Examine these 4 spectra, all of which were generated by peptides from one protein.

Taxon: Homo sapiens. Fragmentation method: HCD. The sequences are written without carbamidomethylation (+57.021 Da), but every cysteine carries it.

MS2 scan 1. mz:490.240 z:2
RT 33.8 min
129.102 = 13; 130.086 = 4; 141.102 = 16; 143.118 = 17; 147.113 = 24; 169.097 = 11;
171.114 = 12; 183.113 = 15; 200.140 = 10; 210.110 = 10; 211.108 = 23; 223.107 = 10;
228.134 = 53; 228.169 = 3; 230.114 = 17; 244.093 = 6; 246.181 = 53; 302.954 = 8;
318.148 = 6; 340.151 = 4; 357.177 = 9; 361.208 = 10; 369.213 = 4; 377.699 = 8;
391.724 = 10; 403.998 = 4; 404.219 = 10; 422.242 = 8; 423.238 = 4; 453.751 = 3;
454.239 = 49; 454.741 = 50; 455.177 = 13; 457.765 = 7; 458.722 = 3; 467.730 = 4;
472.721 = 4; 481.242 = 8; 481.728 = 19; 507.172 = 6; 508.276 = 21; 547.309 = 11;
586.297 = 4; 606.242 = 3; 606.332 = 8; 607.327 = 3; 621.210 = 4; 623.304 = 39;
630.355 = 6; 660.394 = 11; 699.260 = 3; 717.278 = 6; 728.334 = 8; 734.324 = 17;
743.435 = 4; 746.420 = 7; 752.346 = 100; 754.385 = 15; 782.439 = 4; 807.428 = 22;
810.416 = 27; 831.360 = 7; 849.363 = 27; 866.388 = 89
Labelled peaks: 129.102 y1-18, 130.086 y1-17, 147.113 y1, 200.140 a2, 211.108 b2-17, 228.134 b2, 228.169 y2-18, 244.093 int(NE), 246.181 y2, 340.151 b3-17, 357.177 b3, 361.208 y3, 455.177 b4-17, 481.728 precursor-17(2+), 507.172 int(EDFD), 508.276 y4, 623.304 y5, 717.278 b6-17, 752.346 y6, 849.363 y7-17, 866.388 y7
Top hit: LNEDFDVK [very strong]

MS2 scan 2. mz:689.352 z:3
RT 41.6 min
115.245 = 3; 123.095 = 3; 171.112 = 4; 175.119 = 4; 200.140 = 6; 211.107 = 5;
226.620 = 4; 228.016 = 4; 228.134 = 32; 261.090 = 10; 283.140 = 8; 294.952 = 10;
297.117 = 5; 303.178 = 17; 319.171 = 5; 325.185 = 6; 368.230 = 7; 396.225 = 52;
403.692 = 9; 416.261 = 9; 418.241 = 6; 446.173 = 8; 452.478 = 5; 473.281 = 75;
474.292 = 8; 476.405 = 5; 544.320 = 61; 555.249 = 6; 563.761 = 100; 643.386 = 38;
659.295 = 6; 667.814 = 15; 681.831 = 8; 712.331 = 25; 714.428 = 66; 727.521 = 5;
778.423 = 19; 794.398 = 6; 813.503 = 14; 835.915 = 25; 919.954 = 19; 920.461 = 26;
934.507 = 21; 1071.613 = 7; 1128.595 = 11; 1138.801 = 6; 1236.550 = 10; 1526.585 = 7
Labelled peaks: 171.112 int(VA), 175.119 y1, 200.140 a2, 211.107 b2-17, 228.134 b2, 261.090 int(ME), 283.140 int(NPA), 303.178 y3, 325.185 b3, 368.230 a4, 396.225 b4, 416.261 y4, 446.173 int(ANME), 473.281 y5, 544.320 y6, 643.386 y7, 714.428 y8, 813.503 y9, 835.915 y19(2+), 919.954 y21(2+), 920.461 y21(2+) isotope, 1128.595 y14, 1236.550 b14-17
Top hit: INPAPANMEGGGGSVAVAGLGAR [very strong]

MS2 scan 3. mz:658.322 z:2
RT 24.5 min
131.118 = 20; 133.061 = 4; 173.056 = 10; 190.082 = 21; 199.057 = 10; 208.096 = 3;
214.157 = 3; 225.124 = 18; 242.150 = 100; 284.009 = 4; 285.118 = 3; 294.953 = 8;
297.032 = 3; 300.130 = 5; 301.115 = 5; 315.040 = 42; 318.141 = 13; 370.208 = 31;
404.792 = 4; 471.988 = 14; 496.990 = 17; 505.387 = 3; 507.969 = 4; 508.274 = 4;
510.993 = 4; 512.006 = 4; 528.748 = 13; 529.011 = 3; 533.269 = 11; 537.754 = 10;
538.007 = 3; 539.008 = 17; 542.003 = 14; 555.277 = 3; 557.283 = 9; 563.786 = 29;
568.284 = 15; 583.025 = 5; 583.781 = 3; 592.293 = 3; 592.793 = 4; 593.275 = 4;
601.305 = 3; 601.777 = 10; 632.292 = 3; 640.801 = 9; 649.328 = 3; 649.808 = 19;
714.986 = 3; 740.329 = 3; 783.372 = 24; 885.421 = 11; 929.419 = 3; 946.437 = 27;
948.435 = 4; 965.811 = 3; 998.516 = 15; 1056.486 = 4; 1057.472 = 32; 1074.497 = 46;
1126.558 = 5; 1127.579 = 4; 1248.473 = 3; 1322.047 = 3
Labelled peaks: 133.061 y1, 173.056 y2-17, 190.082 y2, 214.157 a2, 225.124 b2-17, 242.150 b2, 300.130 y3-18, 301.115 y3-17, 318.141 y3, 370.208 b3, 528.748 y9-18(2+), 533.269 b4, 537.754 y9(2+), 555.277 b9-17(2+), 563.786 b9(2+), 568.284 y5, 583.781 b10-17(2+), 592.293 b10(2+), 592.793 b10(2+) isotope, 601.777 y10(2+), 649.808 precursor-17(2+), 783.372 y7, 885.421 b7, 929.419 y8-17, 946.437 y8, 1056.486 y9-18, 1057.472 y9-17, 1074.497 y9, 1126.558 b9
Top hit: LQQYSQHIQGN [very strong]

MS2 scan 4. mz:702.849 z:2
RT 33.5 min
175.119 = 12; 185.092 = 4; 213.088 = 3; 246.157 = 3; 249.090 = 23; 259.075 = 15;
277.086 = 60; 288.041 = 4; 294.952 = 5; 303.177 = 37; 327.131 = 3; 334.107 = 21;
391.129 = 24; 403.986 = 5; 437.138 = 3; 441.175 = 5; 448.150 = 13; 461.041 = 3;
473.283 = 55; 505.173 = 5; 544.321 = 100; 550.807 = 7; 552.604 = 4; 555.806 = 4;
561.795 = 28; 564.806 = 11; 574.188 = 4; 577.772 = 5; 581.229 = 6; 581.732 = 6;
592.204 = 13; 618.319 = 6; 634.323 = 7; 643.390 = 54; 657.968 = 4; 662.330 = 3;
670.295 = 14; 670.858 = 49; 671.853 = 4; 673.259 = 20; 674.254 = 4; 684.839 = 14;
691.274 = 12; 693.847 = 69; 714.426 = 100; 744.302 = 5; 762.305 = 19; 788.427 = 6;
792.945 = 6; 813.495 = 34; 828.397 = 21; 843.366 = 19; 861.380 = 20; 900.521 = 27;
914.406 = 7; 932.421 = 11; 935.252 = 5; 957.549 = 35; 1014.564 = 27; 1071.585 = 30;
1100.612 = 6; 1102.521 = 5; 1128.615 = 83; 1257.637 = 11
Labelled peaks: 175.119 y1, 213.088 b2-64, 246.157 y2, 249.090 a2, 259.075 b2-18, 277.086 b2, 303.177 y3, 327.131 b4-64, 334.107 b3, 391.129 b4, 441.175 b6-64, 448.150 b5, 473.283 y5, 505.173 b6, 544.321 y6, 555.806 y14-18(2+), 564.806 y14(2+), 574.188 b7-18, 592.204 b7, 643.390 y7, 673.259 b8-18, 691.274 b8, 693.847 precursor-18(2+), 714.426 y8, 744.302 b9-18, 762.305 b9, 813.495 y9, 843.366 b10-18, 861.380 b10, 900.521 y10, 914.406 b11-18, 932.421 b11, 957.549 y11, 1014.564 y12, 1071.585 y13, 1102.521 b13, 1128.615 y14
Top hit: M[Oxidation]EGGGGSVAVAGLGAR [very strong]

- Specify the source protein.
  Conserved oligomeric Golgi complex subunit 5 (COG5, Q9UP83).

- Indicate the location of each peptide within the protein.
  INPAPANMEGGGGSVAVAGLGAR (25-47), MEGGGGSVAVAGLGAR (32-47), LNEDFDVK (69-76), LQQYSQHIQGN (427-437).

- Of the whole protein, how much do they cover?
  Coverage 5% (42/860 residues).